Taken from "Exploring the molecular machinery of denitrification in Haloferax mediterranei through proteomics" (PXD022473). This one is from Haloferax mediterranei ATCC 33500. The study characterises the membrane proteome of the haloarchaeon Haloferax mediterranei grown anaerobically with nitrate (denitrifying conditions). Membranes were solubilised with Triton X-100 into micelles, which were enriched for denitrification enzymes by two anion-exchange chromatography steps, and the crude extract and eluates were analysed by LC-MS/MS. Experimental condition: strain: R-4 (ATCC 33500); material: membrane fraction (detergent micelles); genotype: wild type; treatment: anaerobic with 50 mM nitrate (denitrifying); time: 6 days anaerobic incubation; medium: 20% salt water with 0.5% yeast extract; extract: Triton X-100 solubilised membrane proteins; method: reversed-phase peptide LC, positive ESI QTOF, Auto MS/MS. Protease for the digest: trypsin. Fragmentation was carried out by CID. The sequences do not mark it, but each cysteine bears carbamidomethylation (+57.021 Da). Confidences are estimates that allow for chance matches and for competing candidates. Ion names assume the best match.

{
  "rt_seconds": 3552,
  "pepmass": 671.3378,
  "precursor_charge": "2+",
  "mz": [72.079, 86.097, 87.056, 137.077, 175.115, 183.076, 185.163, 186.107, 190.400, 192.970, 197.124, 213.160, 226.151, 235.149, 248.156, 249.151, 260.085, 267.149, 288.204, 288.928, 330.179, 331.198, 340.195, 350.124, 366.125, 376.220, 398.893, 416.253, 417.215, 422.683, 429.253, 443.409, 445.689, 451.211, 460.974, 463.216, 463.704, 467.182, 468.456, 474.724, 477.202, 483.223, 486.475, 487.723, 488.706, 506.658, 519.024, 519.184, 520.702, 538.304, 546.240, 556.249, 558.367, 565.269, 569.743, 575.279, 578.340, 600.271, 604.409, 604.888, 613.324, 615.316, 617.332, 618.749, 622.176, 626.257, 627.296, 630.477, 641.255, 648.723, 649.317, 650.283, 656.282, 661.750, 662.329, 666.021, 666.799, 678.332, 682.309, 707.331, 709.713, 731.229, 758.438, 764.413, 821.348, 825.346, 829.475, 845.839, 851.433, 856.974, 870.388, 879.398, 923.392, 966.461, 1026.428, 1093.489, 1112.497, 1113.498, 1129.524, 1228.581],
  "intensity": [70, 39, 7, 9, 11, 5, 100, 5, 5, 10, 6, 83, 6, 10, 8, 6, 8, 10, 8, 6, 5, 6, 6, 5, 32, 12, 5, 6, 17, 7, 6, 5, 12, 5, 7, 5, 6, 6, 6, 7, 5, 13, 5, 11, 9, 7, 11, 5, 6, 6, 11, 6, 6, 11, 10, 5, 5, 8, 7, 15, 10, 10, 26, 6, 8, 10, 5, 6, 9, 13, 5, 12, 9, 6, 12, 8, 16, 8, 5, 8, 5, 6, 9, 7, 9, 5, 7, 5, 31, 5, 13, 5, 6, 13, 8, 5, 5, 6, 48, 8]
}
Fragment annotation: y2 (288.204), y5 (617.332), y6 (764.413), y7 (851.433), y8 (966.461), y9 (1129.524), y9(2+) (565.269), y10 (1228.581), b2 (213.160), b3 (376.220), y7-H2O(2+) (417.215), y8-H2O(2+) (474.724), y9-NH3 (1112.497), b6-H2O (707.331), a2 (185.163), precursor-H2O(2+) (662.329), internal YDS (366.125), imm(V) (72.079), imm(L/I) (86.097), imm(N) (87.056), y9-NH3 13C (1113.498)
Suggested sequence: LVYDSFSNQLR (high, 90%)
Elemental formula: C60H92N16O19
Calculated monoisotopic mass: 1340.6725 Da
Backbone bonds with an ion: 7 of 10
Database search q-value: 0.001
Peptide ends: one end was not made by the enzyme